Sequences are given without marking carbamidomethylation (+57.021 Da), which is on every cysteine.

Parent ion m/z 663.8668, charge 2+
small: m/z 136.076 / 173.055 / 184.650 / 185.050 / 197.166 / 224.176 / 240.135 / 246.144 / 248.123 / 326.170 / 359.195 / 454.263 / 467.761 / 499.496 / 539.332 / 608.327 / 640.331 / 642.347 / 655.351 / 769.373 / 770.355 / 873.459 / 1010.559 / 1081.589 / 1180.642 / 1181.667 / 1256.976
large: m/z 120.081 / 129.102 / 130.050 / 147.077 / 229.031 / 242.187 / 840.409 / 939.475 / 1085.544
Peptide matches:
* KLPDLKDAEAVQ - high
Mods: none | Molecular formula: C58H99N15O20 | Mass error: -0.0 ppm | Bonds covered: 5 of 11 | From protein: Mitochondrial import receptor subunit TOM20 homolog (TOMM20, Q15388) | Observed mass: 1325.719 Da | Order taken from the database: K1-L2, P3-D4, L5-E9
Fragment assignments:
130.050 y1-NH3
147.077 y1
224.176 b2-H2O
242.187 b2
246.144 y2
326.170 internal LPD
454.263 b4
640.331 internal PDLKDA
655.351 parent-NH3^2
873.459 y8
1010.559 b9
1081.589 b10
1085.544 y10
1180.642 b11

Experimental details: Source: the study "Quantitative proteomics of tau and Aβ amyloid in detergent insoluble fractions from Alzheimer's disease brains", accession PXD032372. The specimen is from Homo sapiens. Proteins were subjected to digestion with Lys-N. Instrument and fragmentation method: Orbitrap Eclipse, HCD.